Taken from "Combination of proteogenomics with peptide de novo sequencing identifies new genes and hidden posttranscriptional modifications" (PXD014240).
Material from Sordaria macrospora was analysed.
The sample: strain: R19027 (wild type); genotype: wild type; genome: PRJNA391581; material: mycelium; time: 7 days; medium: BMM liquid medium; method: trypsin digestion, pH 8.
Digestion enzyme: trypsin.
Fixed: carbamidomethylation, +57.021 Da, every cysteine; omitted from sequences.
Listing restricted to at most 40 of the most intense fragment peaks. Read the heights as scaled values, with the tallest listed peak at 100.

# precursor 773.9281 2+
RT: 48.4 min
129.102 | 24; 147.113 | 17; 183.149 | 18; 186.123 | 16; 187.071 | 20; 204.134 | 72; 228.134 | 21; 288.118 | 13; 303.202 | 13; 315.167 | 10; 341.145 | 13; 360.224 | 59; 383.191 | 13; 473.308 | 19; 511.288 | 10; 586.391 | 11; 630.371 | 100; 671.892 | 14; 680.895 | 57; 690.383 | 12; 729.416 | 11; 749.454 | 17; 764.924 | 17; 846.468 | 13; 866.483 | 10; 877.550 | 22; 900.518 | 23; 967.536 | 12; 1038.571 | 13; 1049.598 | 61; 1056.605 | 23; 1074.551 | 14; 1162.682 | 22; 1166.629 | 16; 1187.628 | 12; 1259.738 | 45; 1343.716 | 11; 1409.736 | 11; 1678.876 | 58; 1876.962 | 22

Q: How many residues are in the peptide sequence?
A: Peptide length = 15 residues.

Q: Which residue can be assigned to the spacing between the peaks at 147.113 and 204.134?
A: The interval measures 57.021 and matches glycine (G), residue mass 57.021.

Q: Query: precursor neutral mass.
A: In daltons, 1545.842, from (m/z − 1.00728) × 2.

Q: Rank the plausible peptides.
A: ADTPLGDKYLIGVGK (high)

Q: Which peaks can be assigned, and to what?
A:
630.371  y12++
204.134  y2
1049.598  y10
360.224  y4
680.895  y13++
1259.738  y12
129.102  y1-H2O
1162.682  y11
877.550  y8
187.071  b2
473.308  y5
147.113  y1
749.454  y7
764.924  precursor-H2O++
186.123  y2-H2O
1074.551  b10
671.892  y13-H2O++
288.118  b3
303.202  y3
383.191  internal-PLGD
1187.628  b11
586.391  y6
1343.716  b13
511.288  internal-PLGDK

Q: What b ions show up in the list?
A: b2, b3, b10, b11 and b13.